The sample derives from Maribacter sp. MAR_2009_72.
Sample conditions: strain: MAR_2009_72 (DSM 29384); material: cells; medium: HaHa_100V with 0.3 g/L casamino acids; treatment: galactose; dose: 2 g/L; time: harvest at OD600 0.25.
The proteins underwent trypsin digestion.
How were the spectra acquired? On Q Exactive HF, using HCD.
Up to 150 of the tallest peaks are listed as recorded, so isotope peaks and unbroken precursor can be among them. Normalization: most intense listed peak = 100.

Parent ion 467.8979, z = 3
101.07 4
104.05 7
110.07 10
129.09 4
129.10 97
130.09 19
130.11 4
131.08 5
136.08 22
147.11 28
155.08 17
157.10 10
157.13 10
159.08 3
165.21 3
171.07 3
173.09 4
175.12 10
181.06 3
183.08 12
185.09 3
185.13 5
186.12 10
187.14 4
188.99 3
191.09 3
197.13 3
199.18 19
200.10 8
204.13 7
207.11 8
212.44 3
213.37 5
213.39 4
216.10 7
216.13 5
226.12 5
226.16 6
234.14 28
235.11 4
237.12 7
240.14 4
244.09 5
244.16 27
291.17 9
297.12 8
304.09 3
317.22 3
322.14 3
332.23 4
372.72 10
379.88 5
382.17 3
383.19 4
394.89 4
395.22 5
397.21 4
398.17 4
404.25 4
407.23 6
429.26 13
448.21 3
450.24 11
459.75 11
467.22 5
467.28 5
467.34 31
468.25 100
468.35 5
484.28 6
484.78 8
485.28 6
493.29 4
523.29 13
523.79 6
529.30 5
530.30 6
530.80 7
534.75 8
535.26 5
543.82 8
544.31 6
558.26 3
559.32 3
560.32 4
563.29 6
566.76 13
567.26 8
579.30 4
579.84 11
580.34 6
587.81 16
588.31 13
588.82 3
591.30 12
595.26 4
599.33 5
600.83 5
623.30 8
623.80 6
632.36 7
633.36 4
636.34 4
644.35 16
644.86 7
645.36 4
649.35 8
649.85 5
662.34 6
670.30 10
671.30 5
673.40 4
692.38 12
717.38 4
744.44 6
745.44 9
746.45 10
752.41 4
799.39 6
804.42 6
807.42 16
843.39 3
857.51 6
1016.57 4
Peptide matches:
  GVLGM[Oxidation]EHGNSISGK	near certain
Elemental formula: C57H96N18O21S
Error: +0.0 ppm
Cleavages seen: 7 of 13
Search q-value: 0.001
Stretches of unproven order: G1-V2, G4-H7, G8-S10
Peak identities: Imm-M = 104.05, Imm-H = 110.07, a2 = 129.10, y1-NH3 = 130.09, a2 13C = 130.11, y1 = 147.11, b2 = 157.10, y2-H2O = 186.12, y2 = 204.13, y3 = 291.17, y4 = 404.25, y11-CH4SO(2+) = 534.75, y11-CH4SO(2+) 13C = 535.26, y11(2+) = 566.76, y11(2+) 13C = 567.26, y12-CH4SO(2+) = 591.30, y12(2+) = 623.30, y12(2+) 13C = 623.80, y7 = 662.34